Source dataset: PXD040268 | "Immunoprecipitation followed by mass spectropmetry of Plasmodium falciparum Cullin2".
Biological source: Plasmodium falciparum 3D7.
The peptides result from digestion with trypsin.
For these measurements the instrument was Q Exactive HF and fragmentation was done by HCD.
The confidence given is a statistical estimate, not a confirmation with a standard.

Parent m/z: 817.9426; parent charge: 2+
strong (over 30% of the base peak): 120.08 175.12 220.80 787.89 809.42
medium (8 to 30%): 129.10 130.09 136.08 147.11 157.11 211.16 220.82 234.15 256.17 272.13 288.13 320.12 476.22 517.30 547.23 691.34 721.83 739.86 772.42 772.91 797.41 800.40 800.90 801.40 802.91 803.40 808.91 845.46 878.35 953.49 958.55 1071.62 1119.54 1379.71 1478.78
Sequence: RVNQAIYLIC(+57.02)TGAR, firm
Modifications: carbamidomethylation on C10; Elemental formula: C70H119N23O20S; Monoisotopic mass: 1633.8722 Da; Error: -1.0 ppm; Species: Plasmodium falciparum; Order not fixed by the main ion series: N3-I6, C10-A13
Fragment annotation: imm. Y (136.08); y1-H2O (157.11); y1 (175.12); y5-NH3 (547.23); b7 (845.46); y8 (953.49); b8 (958.55); b9 (1071.62); y12 (1379.71); y13 (1478.78)